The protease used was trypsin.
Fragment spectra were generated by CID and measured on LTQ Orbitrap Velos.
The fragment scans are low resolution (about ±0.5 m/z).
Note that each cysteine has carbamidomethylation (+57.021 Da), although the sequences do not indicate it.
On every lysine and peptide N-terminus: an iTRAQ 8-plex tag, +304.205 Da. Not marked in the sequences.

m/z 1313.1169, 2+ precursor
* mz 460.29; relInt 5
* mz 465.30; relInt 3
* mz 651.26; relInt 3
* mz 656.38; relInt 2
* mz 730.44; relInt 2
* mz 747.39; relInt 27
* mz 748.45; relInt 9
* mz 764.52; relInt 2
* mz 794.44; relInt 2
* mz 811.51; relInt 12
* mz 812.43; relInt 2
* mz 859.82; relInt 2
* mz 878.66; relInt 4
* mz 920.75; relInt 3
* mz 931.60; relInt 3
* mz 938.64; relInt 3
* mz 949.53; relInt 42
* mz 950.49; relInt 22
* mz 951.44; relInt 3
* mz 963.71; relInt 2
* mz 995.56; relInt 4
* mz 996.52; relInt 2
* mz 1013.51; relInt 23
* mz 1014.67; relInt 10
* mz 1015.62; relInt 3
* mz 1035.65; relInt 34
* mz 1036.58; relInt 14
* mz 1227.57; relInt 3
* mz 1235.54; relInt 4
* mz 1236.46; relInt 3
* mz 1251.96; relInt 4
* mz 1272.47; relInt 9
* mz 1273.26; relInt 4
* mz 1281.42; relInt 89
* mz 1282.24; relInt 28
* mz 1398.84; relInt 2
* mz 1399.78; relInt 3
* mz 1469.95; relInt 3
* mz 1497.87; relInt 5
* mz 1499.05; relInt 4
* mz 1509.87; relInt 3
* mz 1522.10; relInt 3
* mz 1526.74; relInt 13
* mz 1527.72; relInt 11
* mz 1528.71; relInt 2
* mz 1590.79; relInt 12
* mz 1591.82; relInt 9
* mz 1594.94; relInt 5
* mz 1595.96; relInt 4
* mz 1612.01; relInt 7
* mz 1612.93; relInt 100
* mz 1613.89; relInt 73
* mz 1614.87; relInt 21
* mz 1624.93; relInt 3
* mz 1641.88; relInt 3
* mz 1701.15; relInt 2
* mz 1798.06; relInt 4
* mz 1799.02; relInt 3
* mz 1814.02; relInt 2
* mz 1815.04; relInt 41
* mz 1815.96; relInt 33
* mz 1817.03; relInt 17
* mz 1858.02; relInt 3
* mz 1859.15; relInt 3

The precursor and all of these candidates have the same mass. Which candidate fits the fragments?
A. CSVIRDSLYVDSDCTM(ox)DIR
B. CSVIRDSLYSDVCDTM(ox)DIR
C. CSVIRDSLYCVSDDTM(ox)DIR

The answer is A. Matched ions (b and y): 15 for A, 10 for B and 10 for C.

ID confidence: high
Annotated peaks: 811.51 y6, 1013.51 y8, 1227.57 y10, 1590.79 y13, 931.60 y15++, 465.30 b1, 764.52 b4, 920.75 b5, 1035.65 b6, 1398.84 b9, 1497.87 b10, 1612.93 b11, 1815.04 b13, 794.44 y6-NH3, 995.56 y8-H2O, 1594.94 b11-H2O, 1798.06 b13-NH3, 1469.95 a10, 812.43 y6 isotope, 1014.67 y8 isotope, 1036.58 b6 isotope, 1499.05 b10 isotope, 1591.82 y13 isotope, 1613.89 b11 isotope, 1799.02 b13-NH3 isotope, 1815.96 b13 isotope